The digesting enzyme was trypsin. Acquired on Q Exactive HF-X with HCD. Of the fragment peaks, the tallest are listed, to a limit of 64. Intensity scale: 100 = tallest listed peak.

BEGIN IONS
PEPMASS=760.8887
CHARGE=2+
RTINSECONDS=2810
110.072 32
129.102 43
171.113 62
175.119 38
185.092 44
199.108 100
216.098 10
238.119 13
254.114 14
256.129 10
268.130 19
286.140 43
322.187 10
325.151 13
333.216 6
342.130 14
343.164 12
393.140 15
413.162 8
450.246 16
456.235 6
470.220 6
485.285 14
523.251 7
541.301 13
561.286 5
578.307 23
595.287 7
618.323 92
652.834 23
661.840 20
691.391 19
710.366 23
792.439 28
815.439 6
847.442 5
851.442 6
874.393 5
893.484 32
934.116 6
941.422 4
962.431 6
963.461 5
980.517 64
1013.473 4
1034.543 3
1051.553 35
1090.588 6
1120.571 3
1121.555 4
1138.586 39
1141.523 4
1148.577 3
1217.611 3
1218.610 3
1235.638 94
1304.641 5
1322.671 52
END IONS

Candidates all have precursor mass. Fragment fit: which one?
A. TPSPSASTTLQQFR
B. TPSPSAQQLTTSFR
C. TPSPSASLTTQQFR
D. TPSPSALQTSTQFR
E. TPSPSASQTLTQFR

The answer is A, TPSPSASTTLQQFR.

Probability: 0.99
Assignments:
171.113 → a2
175.119 → y1
185.092 → internal PS
199.108 → b2
238.119 → internal PSA-H2O
256.129 → internal PSA
268.130 → b3-H2O
286.140 → b3
322.187 → y2
343.164 → internal SPSA
450.246 → y3
470.220 → b5
523.251 → b6-H2O
578.307 → y4
618.323 → y11 2+
652.834 → y12-H2O 2+
661.840 → y12 2+
691.391 → y5
710.366 → y13 2+
792.439 → y6
893.484 → y7
980.517 → y8
1051.553 → y9
1120.571 → y10-H2O
1121.555 → y10-NH3
1138.586 → y10
1218.610 → y11-NH3
1235.638 → y11
1322.671 → y12